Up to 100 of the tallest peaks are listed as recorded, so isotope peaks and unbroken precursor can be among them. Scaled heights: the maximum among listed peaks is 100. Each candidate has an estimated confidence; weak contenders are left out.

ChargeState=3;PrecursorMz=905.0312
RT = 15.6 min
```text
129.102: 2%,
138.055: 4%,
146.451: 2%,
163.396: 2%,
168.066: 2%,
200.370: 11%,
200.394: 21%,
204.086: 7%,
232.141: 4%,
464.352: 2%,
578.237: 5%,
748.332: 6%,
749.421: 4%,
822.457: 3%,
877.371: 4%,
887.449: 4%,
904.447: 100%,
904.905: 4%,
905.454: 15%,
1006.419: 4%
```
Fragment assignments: 232.14 = y2 | 578.24 = y5 | 748.33 = y7 | 877.37 = y8 | 1006.42 = y9
Likeliest peptide: DPETNSC[Carbamidomethyl]KDKDEC[Carbamidomethyl]QEEGIC[Carbamidomethyl]ADGR
Match probability: 0.60
Precursor neutral mass: 2712.072 Da

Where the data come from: Taxon: Apis mellifera. Enzyme used for proteolysis: trypsin. These spectra were measured on Q Exactive.